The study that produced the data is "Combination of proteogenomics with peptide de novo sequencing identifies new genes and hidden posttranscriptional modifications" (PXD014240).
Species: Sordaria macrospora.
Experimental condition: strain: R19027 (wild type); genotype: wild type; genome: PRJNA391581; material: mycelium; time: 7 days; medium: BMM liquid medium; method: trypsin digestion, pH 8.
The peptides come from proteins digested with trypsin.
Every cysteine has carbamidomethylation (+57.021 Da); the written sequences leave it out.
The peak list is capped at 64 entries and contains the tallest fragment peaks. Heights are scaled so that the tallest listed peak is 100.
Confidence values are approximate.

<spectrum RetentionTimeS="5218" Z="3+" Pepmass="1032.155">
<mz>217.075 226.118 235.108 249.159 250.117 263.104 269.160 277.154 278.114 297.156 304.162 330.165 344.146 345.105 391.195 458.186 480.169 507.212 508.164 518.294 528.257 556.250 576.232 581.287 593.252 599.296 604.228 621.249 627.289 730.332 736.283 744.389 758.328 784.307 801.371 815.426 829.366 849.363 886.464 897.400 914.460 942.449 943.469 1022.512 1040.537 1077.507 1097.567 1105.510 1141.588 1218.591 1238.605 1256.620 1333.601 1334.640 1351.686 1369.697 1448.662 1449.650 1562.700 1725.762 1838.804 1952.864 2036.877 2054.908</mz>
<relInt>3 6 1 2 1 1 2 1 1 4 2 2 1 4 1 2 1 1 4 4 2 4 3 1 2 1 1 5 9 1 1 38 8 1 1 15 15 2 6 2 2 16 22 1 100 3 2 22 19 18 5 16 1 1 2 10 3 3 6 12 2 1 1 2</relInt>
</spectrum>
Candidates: {"DFVGHAMALYLN[Deamidated]DNYLDTPGAAPETIER": "80%", "DFVGHAMALYLNDN[Deamidated]YLDTPGAAPETIER": "15%"}
Too few site-determining ions to place the modification firmly.
From protein: Rab GDP dissociation inhibitor (SMACR_01701, A0A8S9A132); Protein positions: 193-220
Explained peaks (first sequence): 226.12 is internal PGA, 235.11 is a2, 249.16 is internal LY-CO, 250.12 is internal NY-CO, 263.10 is b2, 277.15 is internal LY, 278.11 is internal NY, 297.16 is internal PGAA, 304.16 is y2, 330.17 is internal LDT, 344.15 is internal LN[Deamidated]D, 345.11 is internal N[Deamidated]DN, 391.20 is internal NYL, 458.19 is internal LN[Deamidated]DN, 507.21 is internal YLN[Deamidated]D, 508.16 is internal N[Deamidated]DNY, 518.29 is y4, 528.26 is a5, 556.25 is b5, 599.30 is a6, 627.29 is b6, 730.33 is a7, 744.39 is y6, 758.33 is b7, 801.37 is a8, 815.43 is y7, 829.37 is b8, 886.46 is y8, 914.46 is a9, 942.45 is b9, 1022.51 is y10-H2O, 1040.54 is y10, 1105.51 is b10, 1141.59 is y11, 1218.59 is b11, 1238.61 is y12-H2O, 1256.62 is y12, 1351.69 is y13-H2O, 1369.70 is y13, 1448.66 is b13, 1562.70 is b14, 1725.76 is b15, 2054.91 is b18